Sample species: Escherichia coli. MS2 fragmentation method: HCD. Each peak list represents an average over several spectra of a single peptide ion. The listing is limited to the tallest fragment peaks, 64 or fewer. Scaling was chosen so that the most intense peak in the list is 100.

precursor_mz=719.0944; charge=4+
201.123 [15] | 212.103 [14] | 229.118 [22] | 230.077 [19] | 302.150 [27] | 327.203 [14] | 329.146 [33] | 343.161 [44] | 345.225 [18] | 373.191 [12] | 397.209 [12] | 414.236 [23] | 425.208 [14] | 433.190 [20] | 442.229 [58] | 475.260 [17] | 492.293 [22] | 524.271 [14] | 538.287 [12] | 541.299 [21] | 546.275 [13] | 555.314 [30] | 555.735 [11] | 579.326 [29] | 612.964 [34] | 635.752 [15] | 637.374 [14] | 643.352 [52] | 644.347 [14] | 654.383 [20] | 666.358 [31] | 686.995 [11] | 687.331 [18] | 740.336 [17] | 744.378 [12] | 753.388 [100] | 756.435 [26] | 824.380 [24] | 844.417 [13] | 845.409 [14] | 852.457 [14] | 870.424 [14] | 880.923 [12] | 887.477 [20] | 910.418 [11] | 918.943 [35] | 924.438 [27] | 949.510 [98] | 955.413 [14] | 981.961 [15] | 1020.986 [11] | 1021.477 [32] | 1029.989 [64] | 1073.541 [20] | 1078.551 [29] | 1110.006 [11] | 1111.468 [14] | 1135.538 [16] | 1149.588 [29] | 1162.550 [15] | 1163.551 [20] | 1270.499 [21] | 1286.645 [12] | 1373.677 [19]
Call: IDNVLVC(cam)PN(deam)SNC(cam)ISHAEPVSSSFAVR
Probability: 95%
Mods: carbamidomethylation on C7, deamidation on N9 and carbamidomethylation on C12
Calculated monoisotopic mass: 2872.3484 Da
Bond coverage: 19 of 25
From protein: Aspartate carbamoyltransferase regulatory chain (pyrI, P0A7F3)
Protein positions: 103-128
What each peak is:
ion	m/z
a2	201.123
b2	229.118
DN internal	230.077
NVL internal	327.203
DNV internal	329.146
b3	343.161
y3	345.225
LVC(cam) internal	373.191
AEPV internal	397.209
a4	414.236
b4	442.229
y9++	475.260
y4	492.293
b5-NH3	538.287
b5	555.314
y5	579.326
b6	654.383
y6	666.358
y7	753.388
y8	852.457
y16++	880.923
y17++	924.438
y9	949.510
y18++	981.961
y19-H2O++	1021.477
y10	1078.551
y11	1149.588
y12	1286.645
y13	1373.677